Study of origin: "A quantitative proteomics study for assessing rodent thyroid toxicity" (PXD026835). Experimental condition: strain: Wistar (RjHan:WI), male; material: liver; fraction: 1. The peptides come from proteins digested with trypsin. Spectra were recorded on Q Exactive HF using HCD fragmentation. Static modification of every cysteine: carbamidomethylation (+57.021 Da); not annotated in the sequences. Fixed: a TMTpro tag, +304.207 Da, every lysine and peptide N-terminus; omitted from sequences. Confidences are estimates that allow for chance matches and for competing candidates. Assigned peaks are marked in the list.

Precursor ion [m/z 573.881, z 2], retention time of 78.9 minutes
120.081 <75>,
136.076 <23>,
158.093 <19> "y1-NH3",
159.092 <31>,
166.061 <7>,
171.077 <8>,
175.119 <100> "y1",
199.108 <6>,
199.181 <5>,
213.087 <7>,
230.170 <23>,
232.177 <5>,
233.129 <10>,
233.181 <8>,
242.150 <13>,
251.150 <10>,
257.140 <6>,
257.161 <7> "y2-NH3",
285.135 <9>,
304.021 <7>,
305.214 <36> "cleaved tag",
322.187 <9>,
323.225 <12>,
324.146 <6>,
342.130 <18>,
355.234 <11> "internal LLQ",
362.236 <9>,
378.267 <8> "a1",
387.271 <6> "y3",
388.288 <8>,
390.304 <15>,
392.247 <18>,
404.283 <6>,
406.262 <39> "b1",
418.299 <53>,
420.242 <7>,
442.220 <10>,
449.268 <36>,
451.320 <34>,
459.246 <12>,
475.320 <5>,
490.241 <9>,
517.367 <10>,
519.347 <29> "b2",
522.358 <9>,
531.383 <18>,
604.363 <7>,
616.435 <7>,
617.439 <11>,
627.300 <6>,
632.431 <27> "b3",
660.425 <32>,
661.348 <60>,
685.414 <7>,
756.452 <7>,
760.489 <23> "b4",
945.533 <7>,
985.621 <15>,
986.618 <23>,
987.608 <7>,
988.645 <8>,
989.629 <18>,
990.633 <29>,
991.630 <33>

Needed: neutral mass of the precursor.
(m/z − 1.00728) × 2 = 1145.747 Da.

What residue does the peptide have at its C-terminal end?
Arginine, written R.

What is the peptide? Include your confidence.
TLLQLVR
Confidence in the match: 98%

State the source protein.
NADH dehydrogenase [ubiquinone] 1 beta subcomplex subunit 1 (Ndufb1, P0DN35), residues 2 to 8.